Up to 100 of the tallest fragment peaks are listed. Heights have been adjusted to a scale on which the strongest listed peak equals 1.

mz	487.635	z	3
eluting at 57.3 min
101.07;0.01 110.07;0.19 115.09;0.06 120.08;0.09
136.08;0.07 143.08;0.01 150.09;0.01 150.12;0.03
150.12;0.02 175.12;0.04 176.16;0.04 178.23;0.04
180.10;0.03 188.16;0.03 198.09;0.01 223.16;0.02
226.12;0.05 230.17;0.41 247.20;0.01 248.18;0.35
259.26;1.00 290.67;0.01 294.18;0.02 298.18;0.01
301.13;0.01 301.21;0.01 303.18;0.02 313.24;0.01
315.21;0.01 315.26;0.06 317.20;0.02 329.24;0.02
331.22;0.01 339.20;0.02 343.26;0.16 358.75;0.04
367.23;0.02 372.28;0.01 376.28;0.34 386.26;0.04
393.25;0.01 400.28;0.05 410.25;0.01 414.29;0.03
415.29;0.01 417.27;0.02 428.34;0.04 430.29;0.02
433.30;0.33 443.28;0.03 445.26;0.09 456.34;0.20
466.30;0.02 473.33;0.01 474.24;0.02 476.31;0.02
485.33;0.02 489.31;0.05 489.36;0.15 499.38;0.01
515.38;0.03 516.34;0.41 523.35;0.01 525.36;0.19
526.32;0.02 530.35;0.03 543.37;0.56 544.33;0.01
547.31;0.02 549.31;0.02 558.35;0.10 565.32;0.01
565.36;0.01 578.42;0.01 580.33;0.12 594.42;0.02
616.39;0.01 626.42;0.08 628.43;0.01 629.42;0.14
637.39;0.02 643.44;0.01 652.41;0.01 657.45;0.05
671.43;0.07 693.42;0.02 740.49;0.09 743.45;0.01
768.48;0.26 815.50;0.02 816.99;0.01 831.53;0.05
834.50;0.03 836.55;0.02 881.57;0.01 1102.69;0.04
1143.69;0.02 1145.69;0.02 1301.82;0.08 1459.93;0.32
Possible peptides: {"(tmt)-LISPQIM(ox)GK(tmt)": "99%"}
Formula: C60[13C]8H119N13[15N]2O17S; Calculated monoisotopic mass: 1459.8838 Da; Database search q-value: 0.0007; Protein match: Putative transport protein YubA (yubA, O32086); Residues: 314-322; Protein's organism: Bacillus subtilis; Stretches of unproven order: P4-Q5
Labelled peaks: 101.07 (immonium Q); 230.17 (intact tag); 290.67 (y3^2); 315.26 (a1); 339.20 (internal-PQI); 343.26 (b1); 376.28 (y1); 415.29 (y2-H2O); 428.34 (a2); 433.30 (y2); 456.34 (b2); 515.38 (a3); 516.34 (y3-CH4SO); 525.36 (b3-H2O); 543.37 (b3); 580.33 (y3); 629.42 (y4-CH4SO); 693.42 (y4); 740.49 (a5); 768.48 (b5); 881.57 (b6)

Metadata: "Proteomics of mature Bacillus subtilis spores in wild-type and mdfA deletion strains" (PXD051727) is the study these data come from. This sample is of Bacillus subtilis PY79 origin. Sample conditions: strain: PY79; material: mature spores; extract: high pH reversed-phase peptide fraction; fraction: 7. Proteolysis was carried out with trypsin. The peptides were measured on Orbitrap Fusion.